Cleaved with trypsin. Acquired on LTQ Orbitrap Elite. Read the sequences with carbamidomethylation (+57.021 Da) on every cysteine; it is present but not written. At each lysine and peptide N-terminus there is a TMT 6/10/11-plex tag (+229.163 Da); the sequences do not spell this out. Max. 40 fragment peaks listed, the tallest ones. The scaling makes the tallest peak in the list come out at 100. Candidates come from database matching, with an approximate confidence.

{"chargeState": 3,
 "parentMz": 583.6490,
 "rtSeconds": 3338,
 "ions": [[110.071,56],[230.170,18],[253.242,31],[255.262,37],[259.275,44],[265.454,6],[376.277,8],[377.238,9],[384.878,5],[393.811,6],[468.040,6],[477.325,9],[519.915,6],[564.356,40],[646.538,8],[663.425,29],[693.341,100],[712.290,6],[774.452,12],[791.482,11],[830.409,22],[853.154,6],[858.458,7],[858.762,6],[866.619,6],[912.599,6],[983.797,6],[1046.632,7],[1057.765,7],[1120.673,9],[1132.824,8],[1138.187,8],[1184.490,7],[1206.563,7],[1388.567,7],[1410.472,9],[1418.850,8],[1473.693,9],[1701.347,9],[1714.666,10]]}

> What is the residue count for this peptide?
Residue count: 12.

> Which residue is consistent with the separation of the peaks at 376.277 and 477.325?
Observed 101.048, residue mass 101.048, matched to threonine (T).

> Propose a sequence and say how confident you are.
FSGGDHQQVSTK [near certain]

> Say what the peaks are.
376.277 = y1, 477.325 = y2, 564.356 = y3, 663.425 = y4, 791.482 = y5, 377.238 = b1, 693.341 = b5, 774.452 = y5-NH3, 110.071 = immonium H, 230.170 = intact tag

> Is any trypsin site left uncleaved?
Missed sites: 0.